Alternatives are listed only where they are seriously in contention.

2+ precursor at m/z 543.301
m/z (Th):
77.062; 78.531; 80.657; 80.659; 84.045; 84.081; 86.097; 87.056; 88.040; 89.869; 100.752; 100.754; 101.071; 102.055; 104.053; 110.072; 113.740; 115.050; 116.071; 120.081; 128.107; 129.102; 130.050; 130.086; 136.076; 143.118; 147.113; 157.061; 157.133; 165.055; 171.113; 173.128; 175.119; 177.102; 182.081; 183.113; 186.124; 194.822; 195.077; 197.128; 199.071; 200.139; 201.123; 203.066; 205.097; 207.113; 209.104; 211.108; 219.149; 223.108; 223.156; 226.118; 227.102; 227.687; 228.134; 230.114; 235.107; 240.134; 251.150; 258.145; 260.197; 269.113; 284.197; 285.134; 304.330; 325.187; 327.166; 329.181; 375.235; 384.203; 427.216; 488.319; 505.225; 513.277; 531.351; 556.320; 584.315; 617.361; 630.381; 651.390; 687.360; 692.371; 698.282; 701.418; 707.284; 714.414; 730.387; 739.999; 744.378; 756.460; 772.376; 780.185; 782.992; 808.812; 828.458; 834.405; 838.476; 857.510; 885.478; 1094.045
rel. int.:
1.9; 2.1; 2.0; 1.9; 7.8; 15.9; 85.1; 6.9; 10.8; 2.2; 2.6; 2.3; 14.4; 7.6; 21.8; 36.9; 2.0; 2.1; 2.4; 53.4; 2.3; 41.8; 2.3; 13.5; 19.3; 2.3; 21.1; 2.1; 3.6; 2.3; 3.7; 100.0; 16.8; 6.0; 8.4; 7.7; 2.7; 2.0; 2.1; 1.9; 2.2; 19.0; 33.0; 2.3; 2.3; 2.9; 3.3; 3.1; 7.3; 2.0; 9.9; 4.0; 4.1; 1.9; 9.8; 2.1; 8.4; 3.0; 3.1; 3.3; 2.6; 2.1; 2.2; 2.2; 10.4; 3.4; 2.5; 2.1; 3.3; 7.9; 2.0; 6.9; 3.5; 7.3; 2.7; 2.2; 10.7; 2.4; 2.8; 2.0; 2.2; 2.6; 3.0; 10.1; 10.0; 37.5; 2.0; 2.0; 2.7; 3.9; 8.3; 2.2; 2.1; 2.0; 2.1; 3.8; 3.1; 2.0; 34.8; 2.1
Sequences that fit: {"TVGNPEISLR": "99%"}
Modifications: none | Elemental formula: C46H80N14O16 | Calculated monoisotopic mass: 1084.5877 Da | Share of listed intensity explained: 40% | Cleavages seen: 7 of 9 | Residues whose order the peaks leave open: T1-V2, S8-L9
Ion assignments: 84.045: immonium E-H2O, 86.097: immonium L/I, 87.056: immonium N, 102.055: immonium E, 173.128: a2, 175.119: y1, 183.113: b2-H2O, 201.123: b2, 240.134: b3-H2O, 258.145: b3, 375.235: y3, 427.216: int(PEIS), 488.319: y4, 617.361: y5, 714.414: y6, 828.458: y7, 885.478: y8

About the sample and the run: Peptides were generated by digestion with trypsin. The instrument in this experiment was Q Exactive.